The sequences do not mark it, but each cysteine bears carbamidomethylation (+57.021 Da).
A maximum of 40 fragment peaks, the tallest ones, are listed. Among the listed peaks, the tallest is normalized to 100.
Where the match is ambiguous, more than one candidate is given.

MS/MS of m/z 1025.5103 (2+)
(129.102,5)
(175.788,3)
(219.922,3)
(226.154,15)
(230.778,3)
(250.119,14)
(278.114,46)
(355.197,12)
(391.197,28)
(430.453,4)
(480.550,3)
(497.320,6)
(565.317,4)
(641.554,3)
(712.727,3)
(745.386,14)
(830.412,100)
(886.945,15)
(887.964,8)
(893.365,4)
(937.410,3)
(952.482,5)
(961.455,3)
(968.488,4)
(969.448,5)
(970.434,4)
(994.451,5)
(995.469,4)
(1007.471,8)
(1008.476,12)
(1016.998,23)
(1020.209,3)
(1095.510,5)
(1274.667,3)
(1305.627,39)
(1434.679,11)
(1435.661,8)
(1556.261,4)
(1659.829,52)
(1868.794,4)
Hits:
1. NYIPKEPLTLQARMSCE [90%]
Formula: C88H144N24O28S2 | Precursor mass error: +1.8 ppm | Bond coverage: 7 of 16 | Order not shown by the fragments: P4-K5, P7-L8, L10-E17
Matched peaks: 226.154 internal PK; 250.119 a2; 278.114 b2; 355.197 internal PKE; 391.197 b3; 745.386 b6; 830.412 y14++; 886.945 y15++; 968.488 y16++; 994.451 y8; 1016.998 p-NH3++; 1095.510 y9; 1305.627 y11; 1434.679 y12; 1659.829 y14

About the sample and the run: Experimental condition: run type: standard. How were the ions fragmented? By HCD. The peptides are synthetic standards.